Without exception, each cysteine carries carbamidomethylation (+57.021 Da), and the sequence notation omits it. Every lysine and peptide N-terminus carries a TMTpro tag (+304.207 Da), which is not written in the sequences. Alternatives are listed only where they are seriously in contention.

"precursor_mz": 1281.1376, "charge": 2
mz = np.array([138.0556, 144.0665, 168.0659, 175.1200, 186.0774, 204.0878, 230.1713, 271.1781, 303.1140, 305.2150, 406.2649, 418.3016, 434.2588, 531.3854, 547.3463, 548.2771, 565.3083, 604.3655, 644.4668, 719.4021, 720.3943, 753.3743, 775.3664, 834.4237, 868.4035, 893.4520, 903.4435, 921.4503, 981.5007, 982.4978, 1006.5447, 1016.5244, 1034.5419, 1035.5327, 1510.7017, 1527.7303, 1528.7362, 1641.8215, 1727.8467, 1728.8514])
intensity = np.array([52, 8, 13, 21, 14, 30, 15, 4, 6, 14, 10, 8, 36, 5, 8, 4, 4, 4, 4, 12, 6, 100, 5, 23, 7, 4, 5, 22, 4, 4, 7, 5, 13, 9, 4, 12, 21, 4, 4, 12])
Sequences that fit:
  ELGDDSLPSSQFLDGMNYLR, confident, 99%
PTMs: only the fixed ones
Molecular formula: C105[13C]7H174N26[15N]2O38S
Precursor mass error: +6.5 ppm
Cleavages seen: 12 of 19
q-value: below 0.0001
From protein: Ankyrin-2 (Ank2, Q8C8R3)
Protein positions: 869-888
Protein's organism: Mus musculus
Order not fixed by the main ion series: P8-F12, G15-M16, N17-L19
Ion assignments:
- 175.1200: y1
- 271.1781: y2-NH3
- 303.1140: internal GMN
- 305.2150: whole tag
- 406.2649: a1
- 434.2588: b1
- 547.3463: b2
- 548.2771: y4-NH3
- 565.3083: y4
- 604.3655: b3
- 719.4021: b4
- 753.3743: y6
- 834.4237: b5
- 868.4035: y7
- 893.4520: a6
- 903.4435: b6-H2O
- 921.4503: b6
- 981.5007: y8
- 982.4978: y8 iso1
- 1006.5447: a7
- 1016.5244: b7-H2O
- 1034.5419: b7
- 1510.7017: y13-NH3
- 1527.7303: y13
- 1528.7362: y13 iso1
- 1727.8467: y15

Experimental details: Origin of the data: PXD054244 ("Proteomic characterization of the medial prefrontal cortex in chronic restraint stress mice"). Origin (species): Mus musculus. Experimental condition: material: medial prefrontal cortex. Enzymatic digestion was performed using trypsin. The mass spectrometer was Orbitrap Fusion Lumos.